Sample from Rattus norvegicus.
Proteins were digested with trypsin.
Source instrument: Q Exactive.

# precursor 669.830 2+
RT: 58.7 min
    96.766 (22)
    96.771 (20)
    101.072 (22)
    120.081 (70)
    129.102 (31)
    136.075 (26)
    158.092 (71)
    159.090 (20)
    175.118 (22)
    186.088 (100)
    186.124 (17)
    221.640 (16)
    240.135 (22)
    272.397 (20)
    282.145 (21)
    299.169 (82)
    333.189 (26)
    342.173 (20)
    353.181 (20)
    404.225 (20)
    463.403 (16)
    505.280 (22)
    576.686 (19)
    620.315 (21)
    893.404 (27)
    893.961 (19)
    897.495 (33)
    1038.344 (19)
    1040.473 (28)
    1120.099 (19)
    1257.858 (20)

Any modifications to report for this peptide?
Yes (carbamidomethylation on C5).

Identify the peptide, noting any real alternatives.
  NALFC(+57.02)LDTAWK - 0.99

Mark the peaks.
{"333.189": "y2+", "404.225": "y3+", "505.280": "y4+", "620.315": "y5+", "893.404": "y7+", "1040.473": "y8+", "186.088": "b2+", "299.169": "b3+", "129.102": "y1-H2O+", "282.145": "b3-NH3+", "158.092": "a2+", "120.081": "imm. F", "159.090": "imm. W"}

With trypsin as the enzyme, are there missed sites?
None present.

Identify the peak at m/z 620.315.
The peak at m/z 620.315 belongs to y5+, i.e. the last 5 residues (DTAWK), charge 1+.

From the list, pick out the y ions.
y2, y3, y4, y5, y7 and y8.

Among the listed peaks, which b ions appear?
b2 and b3.